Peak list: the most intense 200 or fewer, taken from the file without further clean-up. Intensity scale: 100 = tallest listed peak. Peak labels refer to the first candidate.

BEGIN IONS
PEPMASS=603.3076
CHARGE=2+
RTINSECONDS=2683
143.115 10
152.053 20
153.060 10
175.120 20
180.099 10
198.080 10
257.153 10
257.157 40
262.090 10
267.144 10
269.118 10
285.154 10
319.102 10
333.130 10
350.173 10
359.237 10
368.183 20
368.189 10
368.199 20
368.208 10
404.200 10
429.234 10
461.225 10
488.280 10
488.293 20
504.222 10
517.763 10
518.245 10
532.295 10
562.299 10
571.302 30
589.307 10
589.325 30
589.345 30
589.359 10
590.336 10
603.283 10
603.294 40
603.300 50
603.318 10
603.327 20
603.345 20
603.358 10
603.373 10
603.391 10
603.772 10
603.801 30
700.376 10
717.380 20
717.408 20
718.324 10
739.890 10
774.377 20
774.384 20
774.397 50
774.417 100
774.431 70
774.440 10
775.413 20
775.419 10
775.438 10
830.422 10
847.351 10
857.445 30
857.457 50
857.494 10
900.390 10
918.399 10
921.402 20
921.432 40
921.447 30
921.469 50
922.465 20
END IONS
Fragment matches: y(1) at 175.120, y(3) at 359.237, y(4) at 488.280, y(5) at 589.325, y(6) at 717.380, y(7) at 774.417, y(8) at 921.447, y(8)²⁺ at 461.225, y(9)²⁺ at 517.763, b(4) at 285.154, b(8) at 718.324, b(9) at 847.351, b(10) at 918.399, y(6)-NH3 at 700.376, y(8)-CH4SO at 857.445, b(4)-H2O at 267.144, b(5)-CH4SO at 368.189, b(10)-H2O at 900.390, a(4) at 257.157, parent-CH4SO²⁺ at 571.302, parent²⁺ at 603.300, y(7)+i at 775.413
Peptide matches:
1. GGGLM[Oxidation]GQTEAIR	high, 99%
Formula: C48H84N16O18S
Calculated mass: 1204.5870 Da
Backbone bonds with an ion: 9 of 11
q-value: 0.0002
Protein match: Small ribosomal subunit protein uS9c (rps9, O20029)
Residues: 100-111
Precursor neutral mass: 1204.601 Da

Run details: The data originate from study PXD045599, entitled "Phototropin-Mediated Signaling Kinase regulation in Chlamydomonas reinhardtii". Sample origin: Chlamydomonas reinhardtii. Protease: trypsin. Note that the instrument was TripleTOF 5600.